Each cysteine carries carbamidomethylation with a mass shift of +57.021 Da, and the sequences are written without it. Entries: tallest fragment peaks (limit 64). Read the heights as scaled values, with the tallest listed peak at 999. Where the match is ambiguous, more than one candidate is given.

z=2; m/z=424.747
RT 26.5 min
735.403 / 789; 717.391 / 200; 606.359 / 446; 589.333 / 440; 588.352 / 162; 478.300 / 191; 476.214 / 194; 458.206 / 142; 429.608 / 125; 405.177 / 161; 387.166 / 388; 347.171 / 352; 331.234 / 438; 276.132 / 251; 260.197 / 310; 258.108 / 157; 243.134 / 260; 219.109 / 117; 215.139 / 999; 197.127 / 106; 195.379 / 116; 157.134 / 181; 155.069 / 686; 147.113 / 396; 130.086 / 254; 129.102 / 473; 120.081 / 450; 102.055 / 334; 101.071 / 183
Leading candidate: IEQFALK
Match confidence: secure, 99%
PTMs: none
Chemical formula: C40H65N9O11
Monoisotopic mass: 847.4804 Da
Share of listed intensity explained: 84%
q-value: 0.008
Residues the ladder does not order: none
Fragment matches: 147.11: y1, 260.20: y2, 331.23: y3, 478.30: y4, 606.36: y5, 735.40: y6, 243.13: b2, 129.10: y1-H2O, 130.09: y1-NH3, 589.33: y5-NH3, 717.39: y6-H2O, 215.14: a2, 219.11: int. FA, 258.11: int. EQ, 276.13: int. QF, 347.17: int. QFA, 387.17: int. EQF-H2O, 405.18: int. EQF, 476.21: int. EQFA, 101.07: imm(Q), 102.06: imm(E), 120.08: imm(F)

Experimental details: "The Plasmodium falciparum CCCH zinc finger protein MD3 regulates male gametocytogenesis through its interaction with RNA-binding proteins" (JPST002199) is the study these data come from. Sample conditions: organism: Plasmodium falciparum. enzyme=trypsin. The fragmentation method was HCD.